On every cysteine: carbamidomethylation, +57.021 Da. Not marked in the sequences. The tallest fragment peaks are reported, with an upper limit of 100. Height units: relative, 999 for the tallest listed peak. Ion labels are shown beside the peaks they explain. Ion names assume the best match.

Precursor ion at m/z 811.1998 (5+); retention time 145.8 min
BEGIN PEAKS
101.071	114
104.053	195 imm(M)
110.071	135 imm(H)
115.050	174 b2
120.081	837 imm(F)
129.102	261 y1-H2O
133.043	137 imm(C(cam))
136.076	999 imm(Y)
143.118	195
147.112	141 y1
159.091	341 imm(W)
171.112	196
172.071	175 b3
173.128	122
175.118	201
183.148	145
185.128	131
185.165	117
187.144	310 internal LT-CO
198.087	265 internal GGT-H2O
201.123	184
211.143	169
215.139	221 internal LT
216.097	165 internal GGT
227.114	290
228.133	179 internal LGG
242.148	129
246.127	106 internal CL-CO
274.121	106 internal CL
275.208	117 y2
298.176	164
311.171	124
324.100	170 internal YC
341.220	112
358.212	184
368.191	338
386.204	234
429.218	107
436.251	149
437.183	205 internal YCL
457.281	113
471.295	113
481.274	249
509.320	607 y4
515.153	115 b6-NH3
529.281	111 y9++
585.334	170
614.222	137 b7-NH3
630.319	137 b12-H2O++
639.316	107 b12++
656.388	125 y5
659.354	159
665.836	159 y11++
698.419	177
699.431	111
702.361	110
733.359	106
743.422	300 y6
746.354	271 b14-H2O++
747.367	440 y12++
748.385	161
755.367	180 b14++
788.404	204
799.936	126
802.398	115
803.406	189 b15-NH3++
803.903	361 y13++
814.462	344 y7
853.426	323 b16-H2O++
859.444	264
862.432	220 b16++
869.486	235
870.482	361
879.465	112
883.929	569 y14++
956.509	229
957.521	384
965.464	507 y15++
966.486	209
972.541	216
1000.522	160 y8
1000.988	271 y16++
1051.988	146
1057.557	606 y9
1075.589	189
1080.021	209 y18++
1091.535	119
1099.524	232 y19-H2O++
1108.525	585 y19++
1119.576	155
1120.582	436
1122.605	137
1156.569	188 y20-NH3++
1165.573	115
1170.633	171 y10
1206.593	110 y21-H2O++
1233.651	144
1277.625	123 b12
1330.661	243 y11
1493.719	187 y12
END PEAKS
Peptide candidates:
#1 GGGMDNVLYRLTMTLTLGGTAYCLYCLGWASFPHKK (high, 99%)
Mods: only the fixed ones
Monoisotopic mass: 4050.9617 Da
Precursor mass error: +0.2 ppm
Matched intensity: 61%
Bond coverage: 22 of 35
Source protein: Cytochrome c oxidase subunit 7A1, mitochondrial (Cox7a1, P56392)
Residues: 45-80
Probably co-isolated: GLNTIPLFVQLLYSPIENIQR, charge 3, m/z 810.13; its peaks: b2 171.11, y1 175.12, b4 386.20, y7 869.49, y8 956.51, y9 1119.58

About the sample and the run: Material from Mus musculus was analysed. Membrane preparations extracted with 100 mM Na2CO3 pH 11, pellets solubilized in ComplexioLyte91, short SDS-PAGE, in-gel tryptic digestion; nanoLC C18 reversed-phase, LTQ Orbitrap XL (also Q Exactive HF-X), label-free quantification. Conditions of this sample: genotype: wild type; material: heart; extract: integral membrane fraction (carbonate-extracted); time: adult. Proteolysis: trypsin.